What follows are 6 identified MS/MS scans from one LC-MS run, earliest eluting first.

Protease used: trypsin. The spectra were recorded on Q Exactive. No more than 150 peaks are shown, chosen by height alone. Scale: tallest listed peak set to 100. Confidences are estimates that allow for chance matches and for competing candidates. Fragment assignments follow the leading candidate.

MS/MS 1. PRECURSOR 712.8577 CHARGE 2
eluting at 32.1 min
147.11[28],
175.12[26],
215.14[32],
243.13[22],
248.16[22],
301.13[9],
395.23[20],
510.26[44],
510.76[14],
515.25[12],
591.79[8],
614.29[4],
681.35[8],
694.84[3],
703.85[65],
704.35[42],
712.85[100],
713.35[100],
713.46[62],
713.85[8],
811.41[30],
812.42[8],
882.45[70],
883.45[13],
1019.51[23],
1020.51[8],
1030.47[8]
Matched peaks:
- 147.11: y1 +K
- 248.16: y2 +T
- 395.23: y3 +F
- 811.41: y7
- 882.45: y8 +A
- 1019.51: y9 +H
- 510.26: y9++
- 591.79: y10++ +Y
- 243.13: b2 +EL
- 614.29: b5 +YHA
- 1030.47: b9
- 215.14: a2
- 703.85: parent-H2O++
- 712.85: parent++
- 301.13: int. YH
- 510.76: y9++ M+1
- 704.35: parent-H2O++ M+1
- 713.35: parent++ M+1
- 713.85: parent++ M+2
- 812.42: y7 M+1
- 883.45: y8 M+1
Leading candidate: ELYHATSVEFTK [99%]

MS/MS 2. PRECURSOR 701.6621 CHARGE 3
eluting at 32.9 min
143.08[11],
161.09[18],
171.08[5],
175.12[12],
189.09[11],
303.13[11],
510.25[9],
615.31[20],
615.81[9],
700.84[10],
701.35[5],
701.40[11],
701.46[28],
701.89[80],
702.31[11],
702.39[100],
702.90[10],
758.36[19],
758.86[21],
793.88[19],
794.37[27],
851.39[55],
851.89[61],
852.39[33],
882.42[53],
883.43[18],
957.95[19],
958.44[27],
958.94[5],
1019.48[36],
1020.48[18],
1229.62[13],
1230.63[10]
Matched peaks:
- 175.12: y1 +R
- 882.42: y8
- 1019.48: y9 +H
- 510.25: y9++
- 1229.62: y11 +PI
- 615.31: y11++
- 758.36: y14++ +DGN
- 793.88: y15++ +A
- 851.39: y16++ +D
- 957.95: y19++ +GGV
- 189.09: b2 +ST
- 303.13: b4 +GG
- 171.08: b2-H2O
- 161.09: a2
- 615.81: y11++ M+1
- 758.86: y14++ M+1
- 794.37: y15++ M+1
- 851.89: y16++ M+1
- 852.39: y16++ M+2
- 883.43: y8 M+1
- 958.44: y19++ M+1
- 958.94: y19++ M+2
- 1020.48: y9 M+1
- 1230.63: y11 M+1
Leading candidate: STGGVDADGNPIHGTFETTAR [90%]

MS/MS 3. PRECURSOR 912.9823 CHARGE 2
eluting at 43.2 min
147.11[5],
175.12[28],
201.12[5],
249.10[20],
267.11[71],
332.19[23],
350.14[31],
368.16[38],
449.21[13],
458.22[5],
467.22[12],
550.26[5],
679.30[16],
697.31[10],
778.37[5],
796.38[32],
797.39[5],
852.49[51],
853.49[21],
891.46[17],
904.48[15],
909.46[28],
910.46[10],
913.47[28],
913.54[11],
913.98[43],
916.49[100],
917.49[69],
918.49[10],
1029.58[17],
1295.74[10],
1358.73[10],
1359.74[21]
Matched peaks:
- 147.11: y1 +K
- 332.19: y4 +AGG
- 916.49: y10
- 1029.58: y11 +I
- 1358.73: y14 +TEV
- 267.11: b2 +EH
- 368.16: b3 +T
- 467.22: b4 +V
- 697.31: b6 +TE
- 796.38: b7 +V
- 909.46: b8 +I
- 852.49: y10-CH4SO
- 249.10: b2-H2O
- 350.14: b3-H2O
- 449.21: b4-H2O
- 550.26: b5-H2O
- 679.30: b6-H2O
- 778.37: b7-H2O
- 891.46: b8-H2O
- 201.12: int. TV
- 797.39: b7 M+1
- 853.49: y10-CH4SO M+1
- 910.46: b8 M+1
- 917.49: y10 M+1
- 918.49: y10 M+2
Leading candidate: EHTVTEVIPGM(ox)VAIAGGK [90%]

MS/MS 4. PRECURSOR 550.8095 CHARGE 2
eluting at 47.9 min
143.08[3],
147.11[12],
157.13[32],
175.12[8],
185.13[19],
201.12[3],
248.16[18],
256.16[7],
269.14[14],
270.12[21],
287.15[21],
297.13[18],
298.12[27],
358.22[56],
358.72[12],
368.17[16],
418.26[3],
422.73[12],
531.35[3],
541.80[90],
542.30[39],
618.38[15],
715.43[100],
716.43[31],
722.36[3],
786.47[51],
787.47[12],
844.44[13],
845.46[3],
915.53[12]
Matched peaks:
- 147.11: y1 +K
- 248.16: y2 +T
- 418.26: y4 +GL
- 531.35: y5 +L
- 618.38: y6 +S
- 715.43: y7 +P
- 358.22: y7++
- 786.47: y8 +A
- 297.13: b2-H2O
- 298.12: b2-NH3
- 368.17: b3-H2O
- 722.36: b7-H2O
- 287.15: a2
- 541.80: parent-H2O++
- 201.12: int. SL
- 358.72: y7++ M+1
- 542.30: parent-H2O++ M+1
- 716.43: y7 M+1
- 787.47: y8 M+1
Leading candidate: QWAPSLGLTK [99%]

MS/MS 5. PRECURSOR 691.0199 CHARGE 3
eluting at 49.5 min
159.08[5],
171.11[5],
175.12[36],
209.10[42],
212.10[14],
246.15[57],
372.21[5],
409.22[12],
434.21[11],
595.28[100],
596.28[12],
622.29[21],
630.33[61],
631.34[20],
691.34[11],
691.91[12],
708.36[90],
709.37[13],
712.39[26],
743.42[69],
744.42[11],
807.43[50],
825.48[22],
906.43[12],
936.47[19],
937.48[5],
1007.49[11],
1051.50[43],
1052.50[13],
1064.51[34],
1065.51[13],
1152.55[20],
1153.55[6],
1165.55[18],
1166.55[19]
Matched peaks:
- 175.12: y1 +R
- 246.15: y2 +A
- 622.29: y5 +NFD
- 906.43: y8 +GNL
- 1007.49: y9 +T
- 1064.51: y10 +G
- 1165.55: y11 +T
- 209.10: b2 +HA
- 434.21: b5 +PAG
- 630.33: b7 +PV
- 743.42: b8 +L
- 372.21: b8++
- 159.08: int. TG
- 631.34: int. PVLYTG
- 744.42: b8 M+1
- 1065.51: y10 M+1
- 1166.55: y11 M+1
Leading candidate: HAPAGPVLYTGTGNLNFDAR [99%]

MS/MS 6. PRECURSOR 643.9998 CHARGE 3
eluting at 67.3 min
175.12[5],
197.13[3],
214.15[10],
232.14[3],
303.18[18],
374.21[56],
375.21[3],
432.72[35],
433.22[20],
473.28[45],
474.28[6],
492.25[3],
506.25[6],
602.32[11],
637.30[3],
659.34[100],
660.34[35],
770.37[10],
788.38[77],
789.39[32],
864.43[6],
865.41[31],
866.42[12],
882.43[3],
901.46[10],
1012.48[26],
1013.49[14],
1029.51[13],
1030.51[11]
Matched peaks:
- 175.12: y1 +R
- 232.14: y2 +G
- 303.18: y3 +A
- 374.21: y4 +A
- 473.28: y5 +V
- 602.32: y6 +E
- 659.34: y7 +G
- 788.38: y8 +E
- 901.46: y9 +L
- 882.43: b8
- 1029.51: b9 +F
- 770.37: y8-H2O
- 637.30: b6-NH3
- 864.43: b8-H2O
- 865.41: b8-NH3
- 432.72: b8-H2O++
- 1012.48: b9-NH3
- 506.25: b9-H2O++
- 214.15: a2
- 375.21: y4 M+1
- 433.22: b8-H2O++ M+1
- 474.28: y5 M+1
- 660.34: y7 M+1
- 789.39: y8 M+1
- 866.42: b8-NH3 M+1
- 1013.49: b9-NH3 M+1
- 1030.51: b9 M+1
Leading candidate: QIAGHFLDFLEGEVAAGR [99%]